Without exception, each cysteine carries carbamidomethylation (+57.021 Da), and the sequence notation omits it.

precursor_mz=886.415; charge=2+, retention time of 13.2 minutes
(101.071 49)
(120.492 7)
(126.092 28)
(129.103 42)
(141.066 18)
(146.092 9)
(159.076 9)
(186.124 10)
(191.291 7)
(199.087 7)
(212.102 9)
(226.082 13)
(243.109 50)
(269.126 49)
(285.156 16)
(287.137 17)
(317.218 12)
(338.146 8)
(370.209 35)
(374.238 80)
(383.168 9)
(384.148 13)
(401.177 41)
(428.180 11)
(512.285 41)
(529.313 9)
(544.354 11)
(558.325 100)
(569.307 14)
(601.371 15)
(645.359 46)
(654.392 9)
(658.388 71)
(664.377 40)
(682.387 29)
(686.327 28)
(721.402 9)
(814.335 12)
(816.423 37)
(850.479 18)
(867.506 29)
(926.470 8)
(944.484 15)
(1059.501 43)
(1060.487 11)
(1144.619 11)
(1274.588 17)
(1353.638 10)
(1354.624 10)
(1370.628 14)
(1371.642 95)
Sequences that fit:
1. GTQNPSQDQGNSPSGKGI, probability 50%
2. GTQNPSQDQGNSPSGKGL, probability 50%
Observed mass: 1770.815 Da
Peaks accounted for (top candidate): 101.071 [immonium Q] | 141.066 [b2-H2O] | 159.076 [b2] | 186.124 [int. GK] | 212.102 [int. NP] | 243.109 [int. QN] | 269.126 [b3-H2O] | 287.137 [b3] | 317.218 [y3] | 370.209 [int. PSGK] | 374.238 [y4] | 383.168 [b4-H2O] | 384.148 [b4-NH3] | 401.177 [b4] | 428.180 [int. PSQD] | 558.325 [y6] | 645.359 [y7] | 686.327 [y14++] | 816.423 [y9] | 926.470 [y10-H2O] | 944.484 [y10] | 1059.501 [y11] | 1274.588 [y13] | 1353.638 [y14-H2O] | 1354.624 [y14-NH3] | 1371.642 [y14]

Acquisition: Organism: Homo sapiens. The sample: material: ejaculated spermatozoa. The peptide ions were fragmented by HCD.